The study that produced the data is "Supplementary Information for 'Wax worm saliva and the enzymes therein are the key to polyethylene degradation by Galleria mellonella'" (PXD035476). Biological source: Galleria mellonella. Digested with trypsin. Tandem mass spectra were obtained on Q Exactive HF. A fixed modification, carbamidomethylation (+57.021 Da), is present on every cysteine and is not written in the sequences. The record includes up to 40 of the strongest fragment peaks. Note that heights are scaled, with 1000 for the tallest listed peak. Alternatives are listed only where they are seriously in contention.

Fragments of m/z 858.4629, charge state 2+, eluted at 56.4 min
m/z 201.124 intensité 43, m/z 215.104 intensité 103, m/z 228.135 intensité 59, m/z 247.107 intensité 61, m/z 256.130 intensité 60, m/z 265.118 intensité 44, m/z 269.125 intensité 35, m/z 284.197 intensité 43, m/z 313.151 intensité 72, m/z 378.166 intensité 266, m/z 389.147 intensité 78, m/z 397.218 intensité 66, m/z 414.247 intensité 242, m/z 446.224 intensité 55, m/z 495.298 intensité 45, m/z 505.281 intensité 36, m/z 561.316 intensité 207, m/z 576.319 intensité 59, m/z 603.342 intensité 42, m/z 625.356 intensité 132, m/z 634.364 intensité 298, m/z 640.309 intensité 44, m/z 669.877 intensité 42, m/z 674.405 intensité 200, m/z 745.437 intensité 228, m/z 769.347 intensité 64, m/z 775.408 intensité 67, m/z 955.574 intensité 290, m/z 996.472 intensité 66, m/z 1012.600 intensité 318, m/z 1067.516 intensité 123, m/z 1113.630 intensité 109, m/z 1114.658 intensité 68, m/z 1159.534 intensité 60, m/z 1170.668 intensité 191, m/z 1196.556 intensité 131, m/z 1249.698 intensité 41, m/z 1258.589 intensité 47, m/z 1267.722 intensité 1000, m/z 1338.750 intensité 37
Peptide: VDYAPGTGPLALFPAAR
Reliability: 99%
Lower-ranked matches: -
Molecular formula: C80H122N20O22
Calculated monoisotopic mass: 1714.9043 Da
Precursor error: +4.1 ppm
Matched intensity: 75%
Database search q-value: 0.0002
Protein: LOW QUALITY PROTEIN: calsyntenin-1 (LOC113519465, A0ABM3MNR2)
Species: Galleria mellonella
Residues the ladder does not order: V1-D2, P9-L10, P14-R17
Peak annotations:
m/z 201.124 intensité 43 n/a, m/z 215.104 intensité 103 b2, m/z 228.135 intensité 59 n/a, m/z 247.107 intensité 61 n/a, m/z 256.130 intensité 60 internal PGT, m/z 265.118 intensité 44 n/a, m/z 269.125 intensité 35 n/a, m/z 284.197 intensité 43 n/a, m/z 313.151 intensité 72 internal PGTG, m/z 378.166 intensité 266 b3, m/z 389.147 intensité 78 n/a, m/z 397.218 intensité 66 y4-NH3, m/z 414.247 intensité 242 y4, m/z 446.224 intensité 55 n/a, m/z 495.298 intensité 45 n/a, m/z 505.281 intensité 36 n/a, m/z 561.316 intensité 207 y5, m/z 576.319 intensité 59 n/a, m/z 603.342 intensité 42 n/a, m/z 625.356 intensité 132 y13-H2O^2, m/z 634.364 intensité 298 y13^2, m/z 640.309 intensité 44 n/a, m/z 669.877 intensité 42 y14^2, m/z 674.405 intensité 200 y6, m/z 745.437 intensité 228 y7, m/z 769.347 intensité 64 n/a, m/z 775.408 intensité 67 n/a, m/z 955.574 intensité 290 y9, m/z 996.472 intensité 66 n/a, m/z 1012.600 intensité 318 y10, m/z 1067.516 intensité 123 n/a, m/z 1113.630 intensité 109 y11, m/z 1114.658 intensité 68 n/a, m/z 1159.534 intensité 60 n/a, m/z 1170.668 intensité 191 y12, m/z 1196.556 intensité 131 n/a, m/z 1249.698 intensité 41 y13-H2O, m/z 1258.589 intensité 47 n/a, m/z 1267.722 intensité 1000 y13, m/z 1338.750 intensité 37 y14